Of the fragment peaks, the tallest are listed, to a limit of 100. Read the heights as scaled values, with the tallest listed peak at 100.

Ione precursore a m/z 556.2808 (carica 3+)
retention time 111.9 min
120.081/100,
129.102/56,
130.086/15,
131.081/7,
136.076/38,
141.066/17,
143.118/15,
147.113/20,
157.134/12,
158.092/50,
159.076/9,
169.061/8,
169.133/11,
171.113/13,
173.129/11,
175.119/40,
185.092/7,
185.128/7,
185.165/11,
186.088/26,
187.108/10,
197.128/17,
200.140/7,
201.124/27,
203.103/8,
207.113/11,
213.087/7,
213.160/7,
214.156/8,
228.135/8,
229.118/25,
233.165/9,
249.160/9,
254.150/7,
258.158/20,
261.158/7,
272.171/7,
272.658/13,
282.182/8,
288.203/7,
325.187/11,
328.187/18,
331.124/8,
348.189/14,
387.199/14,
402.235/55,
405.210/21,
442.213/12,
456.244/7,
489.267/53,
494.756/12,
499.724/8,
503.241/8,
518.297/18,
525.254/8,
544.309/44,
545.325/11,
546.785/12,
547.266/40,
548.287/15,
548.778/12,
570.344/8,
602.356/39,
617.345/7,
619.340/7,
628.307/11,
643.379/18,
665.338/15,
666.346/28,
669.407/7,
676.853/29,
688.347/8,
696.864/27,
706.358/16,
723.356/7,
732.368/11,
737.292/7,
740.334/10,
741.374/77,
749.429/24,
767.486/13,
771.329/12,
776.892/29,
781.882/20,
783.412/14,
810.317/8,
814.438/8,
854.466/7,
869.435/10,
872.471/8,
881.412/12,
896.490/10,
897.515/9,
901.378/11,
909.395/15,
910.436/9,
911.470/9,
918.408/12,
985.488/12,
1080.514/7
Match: NAEDRGQFFISPGTK, 0.99
Chemical formula: C73H111N21O24
Calculated monoisotopic mass: 1665.8111 Da
Matched intensity: 36%
Bond coverage: 10 of 14
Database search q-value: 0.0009
Precursor neutral mass: 1665.821 Da
Order not shown by the fragments: R5-Q7, P12-T14
Annotation: 147.113 y1; 402.235 y4; 489.267 y5; 602.356 y6; 896.490 y8; 619.340 y11²⁺; 676.853 y12²⁺; 741.374 y13²⁺; 776.892 y14²⁺; 186.088 b2; 918.408 b8; 129.102 y1-H2O; 130.086 y1-NH3; 732.368 y13-H2O²⁺; 169.061 b2-NH3; 901.378 b8-NH3; 158.092 a2; 120.081 immonium F

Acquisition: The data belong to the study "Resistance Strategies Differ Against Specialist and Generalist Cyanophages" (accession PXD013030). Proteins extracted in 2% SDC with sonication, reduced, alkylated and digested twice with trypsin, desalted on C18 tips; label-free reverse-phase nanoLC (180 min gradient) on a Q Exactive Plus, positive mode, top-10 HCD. Proteolysis was carried out with trypsin. Ions fragmented via HCD.